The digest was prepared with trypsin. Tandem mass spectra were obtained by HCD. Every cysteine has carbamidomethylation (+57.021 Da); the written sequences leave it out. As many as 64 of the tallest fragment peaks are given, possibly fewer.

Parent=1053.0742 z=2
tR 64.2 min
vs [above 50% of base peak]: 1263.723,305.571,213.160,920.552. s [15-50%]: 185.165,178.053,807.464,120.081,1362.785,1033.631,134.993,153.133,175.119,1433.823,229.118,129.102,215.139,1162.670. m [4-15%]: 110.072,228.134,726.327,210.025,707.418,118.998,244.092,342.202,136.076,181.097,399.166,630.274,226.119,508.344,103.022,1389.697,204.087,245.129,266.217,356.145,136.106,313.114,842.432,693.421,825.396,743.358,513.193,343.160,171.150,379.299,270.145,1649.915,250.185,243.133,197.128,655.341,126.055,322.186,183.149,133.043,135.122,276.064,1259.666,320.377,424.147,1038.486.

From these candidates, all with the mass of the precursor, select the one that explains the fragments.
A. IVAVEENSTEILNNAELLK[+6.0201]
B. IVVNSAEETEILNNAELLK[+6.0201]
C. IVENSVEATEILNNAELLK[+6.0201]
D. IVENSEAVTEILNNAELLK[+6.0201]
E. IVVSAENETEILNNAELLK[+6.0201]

Answer: D

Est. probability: 99%
Peak labels: 135.122 [y1-H2O]; 136.106 [y1-NH3]; 153.133 [y1]; 185.165 [a2]; 213.160 [b2]; 215.139 [int(EI-CO)]; 228.134 [int(LN)]; 229.118 [int(VE)]; 243.133 [int(EI)]; 244.092 [int(EN)]; 266.217 [y2]; 342.202 [b3]; 343.160 [int(VEN)]; 379.299 [y3]; 508.344 [y4]; 693.421 [y6]; 726.327 [b7-NH3]; 743.358 [b7]; 807.464 [y7]; 825.396 [b8-NH3]; 842.432 [b8]; 920.552 [y8]; 1033.631 [y9]; 1162.670 [y10]; 1263.723 [y11]; 1362.785 [y12]; 1433.823 [y13]; 1649.915 [y15]